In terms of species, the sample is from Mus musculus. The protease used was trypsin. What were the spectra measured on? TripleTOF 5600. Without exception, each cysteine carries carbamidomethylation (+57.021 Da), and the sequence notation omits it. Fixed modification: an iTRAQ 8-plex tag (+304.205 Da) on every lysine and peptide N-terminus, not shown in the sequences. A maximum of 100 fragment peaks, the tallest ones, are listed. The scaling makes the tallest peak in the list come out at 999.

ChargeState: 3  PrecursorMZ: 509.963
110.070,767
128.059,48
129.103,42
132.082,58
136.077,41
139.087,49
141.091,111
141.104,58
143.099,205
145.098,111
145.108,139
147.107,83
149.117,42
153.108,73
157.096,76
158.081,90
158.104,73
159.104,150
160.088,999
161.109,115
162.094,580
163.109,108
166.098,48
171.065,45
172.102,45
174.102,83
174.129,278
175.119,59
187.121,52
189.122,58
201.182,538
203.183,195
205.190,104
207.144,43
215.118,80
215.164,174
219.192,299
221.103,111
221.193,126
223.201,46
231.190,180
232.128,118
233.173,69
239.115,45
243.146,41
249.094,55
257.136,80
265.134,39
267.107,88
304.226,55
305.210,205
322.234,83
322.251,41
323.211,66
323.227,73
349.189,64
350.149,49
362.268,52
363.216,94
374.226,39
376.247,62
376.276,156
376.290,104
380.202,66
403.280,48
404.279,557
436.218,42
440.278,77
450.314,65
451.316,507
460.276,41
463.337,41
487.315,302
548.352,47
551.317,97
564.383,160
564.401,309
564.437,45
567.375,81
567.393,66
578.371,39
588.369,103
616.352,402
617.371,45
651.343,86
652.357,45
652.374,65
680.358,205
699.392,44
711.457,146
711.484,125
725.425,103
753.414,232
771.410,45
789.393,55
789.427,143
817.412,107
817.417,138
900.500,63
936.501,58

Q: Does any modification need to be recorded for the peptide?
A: Yes. Modification entry: oxidation on M2.

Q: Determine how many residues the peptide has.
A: 7 residues long.

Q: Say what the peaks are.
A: 110.07 immonium H | 404.28 b1 | 451.32 y1 | 564.40 y2 | 487.32 b2-CH4SO | 753.41 b4-CH4SO | 305.21 cleaved tag | 680.36 b3 | 789.43 a4 | 817.42 b4 | 376.29 a1 | 551.32 b2 | 652.36 a3

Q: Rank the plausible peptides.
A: VM(+15.99)EHFIK
P(correct): 0.99
Other contenders: none found

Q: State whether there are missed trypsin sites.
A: There are none.

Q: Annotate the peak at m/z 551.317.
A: The peak at m/z 551.317 is the ion b2, which here means the first 2 residues (VM), charge 1+.

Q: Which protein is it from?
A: Endoplasmic reticulum chaperone BiP (Hspa5, P20029), residues 263 to 269.